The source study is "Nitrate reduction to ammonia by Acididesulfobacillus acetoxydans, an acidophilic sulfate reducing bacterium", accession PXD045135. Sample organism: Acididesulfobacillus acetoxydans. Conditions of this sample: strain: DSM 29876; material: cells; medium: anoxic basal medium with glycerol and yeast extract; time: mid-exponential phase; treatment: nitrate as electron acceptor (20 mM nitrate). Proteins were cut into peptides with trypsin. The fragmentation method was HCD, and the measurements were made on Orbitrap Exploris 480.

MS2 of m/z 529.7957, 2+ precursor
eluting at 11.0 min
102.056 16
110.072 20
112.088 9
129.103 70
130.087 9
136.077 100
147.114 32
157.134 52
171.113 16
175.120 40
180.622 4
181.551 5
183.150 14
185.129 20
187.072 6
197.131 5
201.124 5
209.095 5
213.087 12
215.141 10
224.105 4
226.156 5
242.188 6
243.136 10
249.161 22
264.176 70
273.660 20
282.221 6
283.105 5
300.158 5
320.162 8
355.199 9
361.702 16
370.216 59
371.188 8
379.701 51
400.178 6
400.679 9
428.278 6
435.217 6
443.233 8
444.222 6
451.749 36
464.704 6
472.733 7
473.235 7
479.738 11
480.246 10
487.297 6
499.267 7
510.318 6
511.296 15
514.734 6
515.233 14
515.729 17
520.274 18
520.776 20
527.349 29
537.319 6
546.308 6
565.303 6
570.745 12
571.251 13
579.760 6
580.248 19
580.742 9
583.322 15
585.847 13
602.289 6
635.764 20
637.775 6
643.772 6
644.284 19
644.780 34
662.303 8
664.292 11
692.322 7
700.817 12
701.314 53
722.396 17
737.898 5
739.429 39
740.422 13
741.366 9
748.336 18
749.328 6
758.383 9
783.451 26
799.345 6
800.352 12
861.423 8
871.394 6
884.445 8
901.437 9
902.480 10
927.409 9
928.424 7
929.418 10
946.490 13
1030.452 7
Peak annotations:
y1	175.120
y3	428.278
y4	527.349
y4^2+	264.176
y6	739.429
y6^2+	370.216
y7	902.480
y7^2+	451.749
b3	320.162
y4-17	510.318
y6-17	722.396
y6-17^2+	361.702
y7-17^2+	443.233
a2	129.103
imm(R-17)	112.088
imm(Y)	136.077
Best candidate: GVYPDVPRR, 90%
Modifications: none
Chemical formula: C47H75N15O13
Monoisotopic mass: 1057.5669 Da
Precursor mass error: +9.4 ppm
Backbone bonds with an ion: 5 of 8
Source protein: Aspartokinase (DEACI_0976, A0A8S0X0D5)
Protein positions: 61-69
Protein's organism: Acididesulfobacillus acetoxydans
Order taken from the database: G1-V2, P4-D5, P7-R8